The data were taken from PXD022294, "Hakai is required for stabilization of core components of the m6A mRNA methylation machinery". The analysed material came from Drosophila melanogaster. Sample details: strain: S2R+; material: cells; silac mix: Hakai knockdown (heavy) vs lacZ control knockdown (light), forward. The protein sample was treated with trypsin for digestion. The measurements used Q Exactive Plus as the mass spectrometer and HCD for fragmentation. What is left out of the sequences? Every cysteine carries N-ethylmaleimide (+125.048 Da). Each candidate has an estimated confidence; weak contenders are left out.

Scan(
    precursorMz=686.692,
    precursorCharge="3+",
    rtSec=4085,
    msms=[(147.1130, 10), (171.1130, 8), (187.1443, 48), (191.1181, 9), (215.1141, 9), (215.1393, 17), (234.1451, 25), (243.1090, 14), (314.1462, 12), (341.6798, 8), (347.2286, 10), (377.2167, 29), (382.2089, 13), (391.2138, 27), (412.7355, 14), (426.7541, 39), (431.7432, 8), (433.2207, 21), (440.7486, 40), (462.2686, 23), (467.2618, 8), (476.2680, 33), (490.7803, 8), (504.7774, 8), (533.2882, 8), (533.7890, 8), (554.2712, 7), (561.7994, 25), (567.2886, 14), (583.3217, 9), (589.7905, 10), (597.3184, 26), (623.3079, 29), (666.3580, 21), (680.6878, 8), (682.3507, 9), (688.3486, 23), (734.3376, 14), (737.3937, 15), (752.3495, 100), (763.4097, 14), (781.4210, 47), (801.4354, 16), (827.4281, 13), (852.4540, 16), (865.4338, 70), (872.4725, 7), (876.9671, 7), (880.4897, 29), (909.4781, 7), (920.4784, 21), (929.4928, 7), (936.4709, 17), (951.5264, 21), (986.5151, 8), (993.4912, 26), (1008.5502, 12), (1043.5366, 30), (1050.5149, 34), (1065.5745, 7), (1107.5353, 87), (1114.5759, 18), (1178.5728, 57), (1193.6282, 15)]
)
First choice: TIKHDSVVAGGGAIEM[+15.9949]ELSK
Confidence: very high, 99%
Molecular formula: C87H148N24O31S; Monoisotopic mass: 2057.0463 Da; Cleavages seen: 15 of 19; Taxon: Drosophila melanogaster; Measured neutral mass: 2057.054 Da
Fragment matches: y1 147.1130, y2 234.1451, y3 347.2286, y4 476.2680, y5 623.3079, y6 752.3495, y7 865.4338, y7++ 433.2207, y8 936.4709, y9 993.4912, y10 1050.5149, y11 1107.5353, y11++ 554.2712, y12 1178.5728, y12++ 589.7905, b2 215.1393, b6 682.3507, b6++ 341.6798, b7 781.4210, b7++ 391.2138, b8 880.4897, b8++ 440.7486, b9 951.5264, b10 1008.5502, b10++ 504.7774, b11 1065.5745, b11++ 533.2882, b12++ 561.7994, b13 1193.6282, b13++ 597.3184, y6-CH4SO 688.3486, y6-H2O 734.3376, y7-CH4SO 801.4354, y8-CH4SO 872.4725, y9-CH4SO 929.4928, y10-CH4SO 986.5151, y11-CH4SO 1043.5366, y12-CH4SO 1114.5759, b7-H2O 763.4097, b7-H2O++ 382.2089, b8-H2O++ 431.7432, b9-H2O++ 467.2618, a2 187.1443, precursor-H2O+++ 680.6878, int VA 171.1130, int AGGG 243.1090, b11++ M+1 533.7890